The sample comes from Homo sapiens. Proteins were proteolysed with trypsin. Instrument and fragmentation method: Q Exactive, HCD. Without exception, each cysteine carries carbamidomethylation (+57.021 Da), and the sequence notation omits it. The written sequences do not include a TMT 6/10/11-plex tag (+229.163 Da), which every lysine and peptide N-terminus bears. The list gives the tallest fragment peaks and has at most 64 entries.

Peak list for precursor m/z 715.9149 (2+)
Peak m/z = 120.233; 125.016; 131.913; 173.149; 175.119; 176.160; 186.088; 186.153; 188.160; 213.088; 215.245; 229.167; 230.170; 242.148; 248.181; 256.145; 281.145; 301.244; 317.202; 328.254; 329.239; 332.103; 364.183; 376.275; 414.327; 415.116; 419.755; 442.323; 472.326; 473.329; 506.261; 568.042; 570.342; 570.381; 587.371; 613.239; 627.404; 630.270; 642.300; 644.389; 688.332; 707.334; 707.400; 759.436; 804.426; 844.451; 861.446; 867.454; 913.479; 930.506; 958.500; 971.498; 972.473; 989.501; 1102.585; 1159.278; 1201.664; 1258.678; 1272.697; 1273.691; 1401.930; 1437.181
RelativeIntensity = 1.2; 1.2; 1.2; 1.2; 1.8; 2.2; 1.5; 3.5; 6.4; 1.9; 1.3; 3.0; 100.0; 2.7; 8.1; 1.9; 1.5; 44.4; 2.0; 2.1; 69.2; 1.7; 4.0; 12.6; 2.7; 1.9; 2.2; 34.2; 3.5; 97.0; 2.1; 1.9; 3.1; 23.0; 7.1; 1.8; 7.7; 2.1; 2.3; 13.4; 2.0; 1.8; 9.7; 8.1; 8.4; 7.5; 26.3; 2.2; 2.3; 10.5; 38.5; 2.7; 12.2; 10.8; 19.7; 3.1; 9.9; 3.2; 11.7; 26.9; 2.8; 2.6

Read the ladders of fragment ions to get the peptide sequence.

Since the precursor at m/z 715.9149 has charge 2+, its neutral mass is 1429.815 Da.

From a start of water plus a proton (19.018), the y ions read from the C-terminal end:
y1 376.275: +357.257 = K(+229.16)
y2 473.329: +97.054 = P
y3 587.371: +114.042 = N
y4 644.389: +57.018 = G
y5 804.426: +160.037 = C(+57.02)
y6 861.446: +57.020 = G
y7 989.501: +128.055 = Q
y8 1102.585: +113.084 = L/I
MH+ exceeds the last y ion by 328.24, corresponding to V with the terminal +229.16

Series: b; read from: N-terminus; start: a proton (1.007):
b1 329.239: +328.232 = V with the terminal +229.16
b2 442.323: +113.084 = L/I
b3 570.381: +128.058 = Q
b4 627.404: +57.023 = G
b6 844.451: +217.047 = maybe C(+57.02) + G; order not shown
b7 958.500: +114.049 = N
Between the last b ion and the whole peptide (MH+ - H2O): 454.31 = maybe K(+229.16) + P; order not shown

Matched peptide: VIQGCGNPK. Calculated mass: 1429.812 Da. Caveat: nothing in these steps tells L from I.

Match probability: 99%
Fragment annotation: {"int QG": 186.088, "tag ion": 230.170, "int IQ": 242.148, "a1": 301.244, "b1": 329.239, "int CGN": 332.103, "y1": 376.275, "a2": 414.327, "b2": 442.323, "y2": 473.329, "y3-NH3": 570.342, "b3": 570.381, "y3": 587.371, "b4": 627.404, "y4": 644.389, "parent-NH3 2+": 707.400, "y5": 804.426, "b6": 844.451, "y6": 861.446, "a7": 930.506, "b7": 958.500, "y7-NH3": 972.473, "y7": 989.501, "y8": 1102.585}